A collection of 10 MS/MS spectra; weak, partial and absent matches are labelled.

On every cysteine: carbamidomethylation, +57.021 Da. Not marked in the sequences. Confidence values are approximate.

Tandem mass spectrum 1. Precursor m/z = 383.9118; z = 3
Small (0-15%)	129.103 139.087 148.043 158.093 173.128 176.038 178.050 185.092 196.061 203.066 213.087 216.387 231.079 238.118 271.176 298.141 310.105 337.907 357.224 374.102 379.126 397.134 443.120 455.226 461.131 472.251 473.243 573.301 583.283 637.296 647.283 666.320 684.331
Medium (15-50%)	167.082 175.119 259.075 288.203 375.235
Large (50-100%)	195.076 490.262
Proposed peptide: unidentified

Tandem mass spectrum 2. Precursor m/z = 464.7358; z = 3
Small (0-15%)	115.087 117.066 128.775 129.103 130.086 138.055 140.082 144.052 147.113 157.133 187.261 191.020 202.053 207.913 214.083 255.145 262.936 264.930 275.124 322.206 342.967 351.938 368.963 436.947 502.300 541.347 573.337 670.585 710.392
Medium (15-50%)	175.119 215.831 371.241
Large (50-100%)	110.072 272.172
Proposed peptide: no reliable match

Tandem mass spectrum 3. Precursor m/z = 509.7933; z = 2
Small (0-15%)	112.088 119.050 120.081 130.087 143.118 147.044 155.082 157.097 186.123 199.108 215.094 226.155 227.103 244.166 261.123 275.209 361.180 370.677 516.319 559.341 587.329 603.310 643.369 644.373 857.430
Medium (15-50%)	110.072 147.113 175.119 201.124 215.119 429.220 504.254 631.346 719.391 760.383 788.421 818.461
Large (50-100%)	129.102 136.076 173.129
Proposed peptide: SLVDDTLKK
P(correct): 0.75
Annotated peaks: 129.102 = y1-18, 130.087 = y1-17, 147.113 = y1, 173.129 = a2, 201.124 = b2, 275.209 = y2, 719.391 = y6, 818.461 = y7

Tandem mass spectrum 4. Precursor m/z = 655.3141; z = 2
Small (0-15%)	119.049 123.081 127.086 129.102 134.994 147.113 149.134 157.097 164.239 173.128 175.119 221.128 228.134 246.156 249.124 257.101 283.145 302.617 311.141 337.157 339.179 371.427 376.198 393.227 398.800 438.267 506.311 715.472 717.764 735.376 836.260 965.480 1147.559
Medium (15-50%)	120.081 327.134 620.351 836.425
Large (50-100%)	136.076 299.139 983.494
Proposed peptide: unassigned

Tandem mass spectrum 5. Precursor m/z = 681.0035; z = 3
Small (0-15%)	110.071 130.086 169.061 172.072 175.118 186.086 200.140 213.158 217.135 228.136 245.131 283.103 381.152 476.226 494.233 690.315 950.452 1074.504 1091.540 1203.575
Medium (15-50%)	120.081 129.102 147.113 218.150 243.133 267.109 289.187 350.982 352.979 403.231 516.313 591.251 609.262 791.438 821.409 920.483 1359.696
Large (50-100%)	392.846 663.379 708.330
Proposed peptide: unidentified

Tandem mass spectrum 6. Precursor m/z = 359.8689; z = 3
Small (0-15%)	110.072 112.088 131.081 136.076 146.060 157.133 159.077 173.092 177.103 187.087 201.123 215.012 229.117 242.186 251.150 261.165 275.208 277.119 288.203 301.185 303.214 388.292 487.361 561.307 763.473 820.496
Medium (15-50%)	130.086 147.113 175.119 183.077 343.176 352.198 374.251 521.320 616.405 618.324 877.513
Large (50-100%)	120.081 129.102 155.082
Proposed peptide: unassigned

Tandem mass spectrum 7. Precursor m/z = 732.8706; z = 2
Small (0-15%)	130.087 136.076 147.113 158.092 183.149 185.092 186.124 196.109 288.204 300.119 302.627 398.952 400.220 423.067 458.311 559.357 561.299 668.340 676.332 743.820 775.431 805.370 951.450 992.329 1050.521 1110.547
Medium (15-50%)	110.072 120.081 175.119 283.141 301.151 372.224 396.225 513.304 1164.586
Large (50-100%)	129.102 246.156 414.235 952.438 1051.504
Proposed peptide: unidentified

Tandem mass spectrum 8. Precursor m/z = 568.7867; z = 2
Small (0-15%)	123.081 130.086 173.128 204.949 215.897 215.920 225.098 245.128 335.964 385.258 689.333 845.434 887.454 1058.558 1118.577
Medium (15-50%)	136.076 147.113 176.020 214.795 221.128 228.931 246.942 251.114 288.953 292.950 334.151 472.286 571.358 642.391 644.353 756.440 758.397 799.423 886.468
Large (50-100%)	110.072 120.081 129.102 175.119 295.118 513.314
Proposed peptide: [Acetyl]-AHSGDLEPLR
P(correct): 0.45
Annotated peaks: 110.072 = Imm-H, 175.119 = y1, 251.114 = b2, 385.258 = y3, 799.423 = y7, 886.468 = y8

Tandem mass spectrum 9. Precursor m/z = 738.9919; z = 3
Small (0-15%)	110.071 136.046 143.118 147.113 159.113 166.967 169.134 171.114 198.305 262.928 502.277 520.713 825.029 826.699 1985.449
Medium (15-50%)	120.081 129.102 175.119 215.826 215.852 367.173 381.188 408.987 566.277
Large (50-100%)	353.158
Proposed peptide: unknown

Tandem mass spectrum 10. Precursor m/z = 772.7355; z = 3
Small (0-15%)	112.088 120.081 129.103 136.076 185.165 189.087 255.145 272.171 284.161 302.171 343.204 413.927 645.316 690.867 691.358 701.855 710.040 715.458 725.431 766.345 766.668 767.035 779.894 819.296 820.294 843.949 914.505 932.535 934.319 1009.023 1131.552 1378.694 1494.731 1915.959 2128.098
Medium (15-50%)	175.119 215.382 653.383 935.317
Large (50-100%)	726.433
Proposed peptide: TSLERRFGM[Oxidation]EHVVQSATVPR
P(correct): 0.70
Annotated peaks: 112.088 = Imm-R-17, 120.081 = Imm-F, 175.119 = y1, 189.087 = b2, 255.145 = y2-17, 272.171 = y2, 284.161 = b3-18, 302.171 = b3, 710.040 = y18^3, 779.894 = b13^2, 2128.098 = y18

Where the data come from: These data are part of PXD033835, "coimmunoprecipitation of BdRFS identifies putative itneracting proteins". Origin (species): Brachypodium distachyon. Digestion: trypsin. Note that the instrument was Q Exactive HF. Fragments with a clear isotope pattern were recalculated as singly charged ions.